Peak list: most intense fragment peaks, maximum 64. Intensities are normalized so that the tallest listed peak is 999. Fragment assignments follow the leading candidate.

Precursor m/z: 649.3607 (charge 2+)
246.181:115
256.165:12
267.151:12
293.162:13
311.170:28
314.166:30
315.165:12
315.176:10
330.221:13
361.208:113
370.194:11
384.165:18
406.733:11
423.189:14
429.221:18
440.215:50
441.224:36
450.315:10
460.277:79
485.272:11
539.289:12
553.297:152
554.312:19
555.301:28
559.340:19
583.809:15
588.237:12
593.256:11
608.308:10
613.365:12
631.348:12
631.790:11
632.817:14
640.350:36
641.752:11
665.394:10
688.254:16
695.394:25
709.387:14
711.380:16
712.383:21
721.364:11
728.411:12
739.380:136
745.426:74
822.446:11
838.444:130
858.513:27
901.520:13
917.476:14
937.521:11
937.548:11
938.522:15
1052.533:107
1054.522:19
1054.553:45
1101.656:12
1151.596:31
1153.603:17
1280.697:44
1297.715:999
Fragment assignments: 1297.72 = precursor, 553.30 = b_5, 739.38 = b_6, 838.44 = b_7, 246.18 = y_2, 361.21 = y_3, 1052.53 = b_9, 460.28 = y_4, 745.43 = y_6, 440.22 = b_4, 640.35 = precursor-H2O++, 1151.60 = b_10, 311.17 = b_3, 858.51 = y_7, 559.34 = y_5, 711.38 = a_6, 423.19 = b_4-NH3, 293.16 = b_3-H2O, 728.41 = y_6-NH3, 485.27 = y_8-H2O++, 721.36 = b_6-H2O, 937.52 = b_8
Assignment: QS[-18.0106]LELWVVDVK
ID confidence: 0.65
Competing matches: QSLE[-18.0106]LWVVDVK, 0.20
Localization is not certain.
Protein: Aminoacyl peptidase (CCNA_02753, A0A0H3C9W9); Position in protein: 146-156; Observed mass: 1296.707 Da

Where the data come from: Origin (species): Caulobacter vibrioides NA1000. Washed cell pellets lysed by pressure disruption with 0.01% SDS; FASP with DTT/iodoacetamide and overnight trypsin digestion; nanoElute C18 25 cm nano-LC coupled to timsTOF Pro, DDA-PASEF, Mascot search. Recorded for this sample: strain: NA1000; material: whole cells. The proteins were cleaved with trypsin. Mass spectrometer: timsTOF Pro.